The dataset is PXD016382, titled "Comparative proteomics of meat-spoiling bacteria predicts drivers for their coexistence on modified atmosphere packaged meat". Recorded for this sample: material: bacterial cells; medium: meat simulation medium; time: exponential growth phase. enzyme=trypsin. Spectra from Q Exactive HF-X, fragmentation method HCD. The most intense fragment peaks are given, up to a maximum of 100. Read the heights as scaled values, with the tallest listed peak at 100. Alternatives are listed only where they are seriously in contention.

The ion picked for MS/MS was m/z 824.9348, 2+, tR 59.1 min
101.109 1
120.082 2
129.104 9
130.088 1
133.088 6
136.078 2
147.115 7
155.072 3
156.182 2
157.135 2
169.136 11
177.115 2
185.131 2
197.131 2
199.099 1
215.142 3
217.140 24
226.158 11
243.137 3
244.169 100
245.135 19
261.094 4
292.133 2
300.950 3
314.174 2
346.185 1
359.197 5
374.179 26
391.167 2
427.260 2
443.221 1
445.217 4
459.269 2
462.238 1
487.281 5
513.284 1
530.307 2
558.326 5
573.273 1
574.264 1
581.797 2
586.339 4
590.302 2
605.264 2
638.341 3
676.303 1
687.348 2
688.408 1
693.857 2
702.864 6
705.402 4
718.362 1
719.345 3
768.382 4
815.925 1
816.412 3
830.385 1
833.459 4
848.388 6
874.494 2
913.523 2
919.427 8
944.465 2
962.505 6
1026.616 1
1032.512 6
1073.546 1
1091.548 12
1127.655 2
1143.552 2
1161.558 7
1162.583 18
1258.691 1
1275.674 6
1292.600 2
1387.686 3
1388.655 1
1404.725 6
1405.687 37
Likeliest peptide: LMELAEEQFAKDPK
Probability correct: 0.90
Precursor error: +22.6 ppm
Intensity explained: 77%
Cleavages seen: 12 of 13
From protein: Decarboxylating 6-phosphogluconate dehydrogenase (gnd, A0AB35G114)
Location: 221-234
Peptide ends: one end was not made by the enzyme
Order taken from the database: A10-K11
Fragment annotation: 147.12 -> y1, 244.17 -> y2, 359.20 -> y3, 558.33 -> y5, 705.40 -> y6, 833.46 -> y7, 962.51 -> y8, 1091.55 -> y9, 1162.58 -> y10, 581.80 -> y10^2+, 1275.67 -> y11, 638.34 -> y11^2+, 1404.73 -> y12, 702.86 -> y12^2+, 768.38 -> y13^2+, 245.14 -> b2, 374.18 -> b3, 687.35 -> b6, 1405.69 -> b12, 129.10 -> y1-18, 130.09 -> y1-17, 226.16 -> y2-18, 1073.55 -> y9-18, 1387.69 -> y12-17, 693.86 -> y12-18^2+, 1388.66 -> b12-17, 217.14 -> a2, 346.19 -> a3, 815.93 -> p-18^2+, 816.41 -> p-17^2+, 157.14 -> int(LA-28), 185.13 -> int(LA), 215.14 -> int(EL-28), 243.14 -> int(EL), 261.09 -> int(ME), 314.17 -> int(ELA), 443.22 -> int(ELAE), 445.22 -> int(MELA), 462.24 -> int(FAKD), 101.11 -> imm(K), 120.08 -> imm(F)